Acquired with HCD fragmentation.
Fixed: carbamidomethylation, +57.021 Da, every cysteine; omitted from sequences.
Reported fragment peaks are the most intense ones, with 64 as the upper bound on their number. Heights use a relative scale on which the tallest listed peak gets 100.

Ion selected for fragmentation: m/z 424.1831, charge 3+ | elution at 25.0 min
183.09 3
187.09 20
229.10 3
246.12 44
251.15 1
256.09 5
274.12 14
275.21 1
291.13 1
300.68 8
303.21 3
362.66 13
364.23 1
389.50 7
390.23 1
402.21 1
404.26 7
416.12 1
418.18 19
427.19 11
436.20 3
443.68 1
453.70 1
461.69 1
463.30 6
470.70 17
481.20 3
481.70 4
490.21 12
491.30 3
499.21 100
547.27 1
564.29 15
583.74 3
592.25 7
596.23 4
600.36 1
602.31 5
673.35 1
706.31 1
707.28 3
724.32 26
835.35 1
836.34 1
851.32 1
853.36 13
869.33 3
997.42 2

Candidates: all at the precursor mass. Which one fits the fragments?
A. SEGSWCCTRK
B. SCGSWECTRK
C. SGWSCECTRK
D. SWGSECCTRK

Candidate D, SWGSECCTRK.

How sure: 99%
Fragment ions:
* 499.21 = y8++
* 246.12 = a2
* 724.32 = y5
* 418.18 = parent-H2O+++
* 470.70 = y7++
* 564.29 = y4
* 274.12 = b2
* 853.36 = y6
* 362.66 = y5++
* 490.21 = y8-H2O++
* 427.19 = y6++
* 592.25 = y9++
* 404.26 = y3
* 303.21 = y2
* 583.74 = y9-NH3++
* 997.42 = y8
* 835.35 = y6-H2O
* 836.34 = y6-NH3
* 461.69 = y7-H2O++
* 706.31 = y5-H2O
* 547.27 = y4-NH3